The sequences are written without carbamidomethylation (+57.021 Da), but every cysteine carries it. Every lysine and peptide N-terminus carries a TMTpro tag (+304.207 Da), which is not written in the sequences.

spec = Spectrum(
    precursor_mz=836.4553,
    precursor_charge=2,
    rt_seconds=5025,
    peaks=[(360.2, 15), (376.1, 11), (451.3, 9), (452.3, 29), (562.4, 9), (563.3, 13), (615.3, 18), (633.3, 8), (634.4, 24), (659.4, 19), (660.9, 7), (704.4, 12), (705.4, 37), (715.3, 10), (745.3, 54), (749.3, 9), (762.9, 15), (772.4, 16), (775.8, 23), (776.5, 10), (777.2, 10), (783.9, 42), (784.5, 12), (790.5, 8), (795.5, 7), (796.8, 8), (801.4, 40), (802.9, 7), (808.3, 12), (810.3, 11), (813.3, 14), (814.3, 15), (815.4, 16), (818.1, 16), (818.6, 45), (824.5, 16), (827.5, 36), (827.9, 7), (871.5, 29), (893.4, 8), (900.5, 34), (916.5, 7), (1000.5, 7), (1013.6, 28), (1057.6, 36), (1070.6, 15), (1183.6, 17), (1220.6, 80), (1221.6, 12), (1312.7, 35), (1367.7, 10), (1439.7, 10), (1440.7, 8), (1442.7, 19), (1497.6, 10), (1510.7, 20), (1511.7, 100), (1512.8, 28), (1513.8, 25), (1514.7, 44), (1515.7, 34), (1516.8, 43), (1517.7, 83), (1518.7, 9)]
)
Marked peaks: 360.2 y3+ | 659.4 y6+ | 772.4 y7+ | 871.5 y8+ | 1000.5 y9+ | 1057.6 y10+ | 1220.6 y11+ | 452.3 b1+ | 615.3 b2+ | 801.4 b4+ | 900.5 b5+ | 1013.6 b6+ | 1070.6 b7+ | 1183.6 b8+ | 1312.7 b9+ | 827.5 precursor-H2O++ | 1221.6 y11+ isotope
Match: FYGEVLGLEQGR [0.99]
Monoisotopic mass: 1670.8953 Da | Mass error: +0.5 ppm | Bond coverage: 9 of 11 | From protein: Putative dioxygenase (KY5_0686, A0A291Q2L2) | Residues: 26-37 | Protein's organism: Streptomyces formicae

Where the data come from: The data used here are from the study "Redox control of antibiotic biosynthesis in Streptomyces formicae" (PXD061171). Organism: Streptomyces formicae. The sample: material: whole-cell biomass; medium: SFM agar; time: 5 days growth. Protease for the digest: trypsin. Precursors were fragmented using CID; instrument: Orbitrap Eclipse. MS2 resolution: low (0.5 m/z tolerance).